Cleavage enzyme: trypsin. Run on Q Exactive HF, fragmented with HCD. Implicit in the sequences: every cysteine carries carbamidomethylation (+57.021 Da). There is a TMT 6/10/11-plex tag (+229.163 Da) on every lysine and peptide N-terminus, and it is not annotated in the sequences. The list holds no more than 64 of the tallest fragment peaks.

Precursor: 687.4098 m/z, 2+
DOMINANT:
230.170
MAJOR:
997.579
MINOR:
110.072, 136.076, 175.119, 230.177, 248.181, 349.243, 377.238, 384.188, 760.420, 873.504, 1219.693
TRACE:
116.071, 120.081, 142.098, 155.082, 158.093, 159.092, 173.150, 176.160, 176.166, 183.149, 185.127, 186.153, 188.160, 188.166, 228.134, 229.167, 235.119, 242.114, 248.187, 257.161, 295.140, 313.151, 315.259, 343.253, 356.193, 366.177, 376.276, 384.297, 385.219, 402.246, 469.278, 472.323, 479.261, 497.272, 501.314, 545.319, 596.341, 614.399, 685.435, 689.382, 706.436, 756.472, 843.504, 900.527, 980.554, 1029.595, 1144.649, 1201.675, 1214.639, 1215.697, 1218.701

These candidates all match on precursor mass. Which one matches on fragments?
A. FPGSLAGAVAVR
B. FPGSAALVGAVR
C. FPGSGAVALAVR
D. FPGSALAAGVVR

Choice B, FPGSAALVGAVR. Matched b and y fragment ions: 7 for A, 14 for B, 7 for C and 10 for D.

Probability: 0.99
Fragment assignments: whole tag (230.17), y11 (997.58), a1 (349.24), y1 (175.12), b1 (377.24), b6 (760.42), b7 (873.50), internal-PGSAA (384.19), imm. F (120.08), internal-PGSAAL (497.27), y10 (900.53), b5 (689.38), y1-17 (158.09), internal-PGS (242.11), y4 (402.25), internal-PGSA (313.15), y8 (756.47), y7 (685.44), y2-17 (257.16), y11-17 (980.55), y5 (501.31), y9 (843.50), b9 (1029.60), internal-VGA (228.13), y6 (614.40), y4-17 (385.22)